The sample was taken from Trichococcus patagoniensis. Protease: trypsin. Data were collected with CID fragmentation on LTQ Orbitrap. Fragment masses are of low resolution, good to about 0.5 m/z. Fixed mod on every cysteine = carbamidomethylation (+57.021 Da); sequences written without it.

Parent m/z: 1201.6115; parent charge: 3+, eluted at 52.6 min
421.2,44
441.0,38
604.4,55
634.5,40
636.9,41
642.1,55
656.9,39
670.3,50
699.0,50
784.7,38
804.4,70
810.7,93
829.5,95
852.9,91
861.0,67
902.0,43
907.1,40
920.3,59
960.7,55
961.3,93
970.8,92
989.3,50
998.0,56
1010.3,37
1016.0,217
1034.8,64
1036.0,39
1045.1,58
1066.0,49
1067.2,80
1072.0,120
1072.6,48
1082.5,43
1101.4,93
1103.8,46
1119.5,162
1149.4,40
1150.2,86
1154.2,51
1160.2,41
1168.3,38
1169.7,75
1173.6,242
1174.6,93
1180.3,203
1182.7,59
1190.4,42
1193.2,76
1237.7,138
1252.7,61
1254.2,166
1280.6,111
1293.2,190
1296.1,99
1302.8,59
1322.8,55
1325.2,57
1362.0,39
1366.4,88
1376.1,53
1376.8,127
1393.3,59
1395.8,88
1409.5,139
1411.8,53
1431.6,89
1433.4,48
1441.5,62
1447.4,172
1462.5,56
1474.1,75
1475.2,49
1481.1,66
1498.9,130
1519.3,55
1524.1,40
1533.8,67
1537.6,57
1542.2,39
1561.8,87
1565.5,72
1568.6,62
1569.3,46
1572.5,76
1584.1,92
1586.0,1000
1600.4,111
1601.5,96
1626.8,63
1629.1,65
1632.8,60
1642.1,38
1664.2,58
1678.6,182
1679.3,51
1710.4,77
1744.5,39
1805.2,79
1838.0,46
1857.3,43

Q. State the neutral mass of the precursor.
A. Multiplying (m/z − 1.00728) by 3 gives a neutral mass of 3601.813 Da.

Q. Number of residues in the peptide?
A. The peptide is 33 residues long.

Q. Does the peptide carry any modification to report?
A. No modifications to list.

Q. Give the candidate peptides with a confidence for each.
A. FVNAPIVADMSSNILSNRYDVNDFGLIYAGAQK
Estimated probability: 0.99

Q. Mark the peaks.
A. 1182.7 -> y11; 1395.8 -> y13; 1016.0 -> y18^2; 1072.6 -> y19^2; 1431.6 -> y26^2; 1481.1 -> y27^2; 1586.0 -> y29^2; 1154.2 -> b21^2; 1565.5 -> b28^2

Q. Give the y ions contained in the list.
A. y11, y13, y18, y19, y26, y27 and y29.

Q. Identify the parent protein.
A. Phosphoserine aminotransferase (serC, A0A2T5IN74), residues 163 to 195.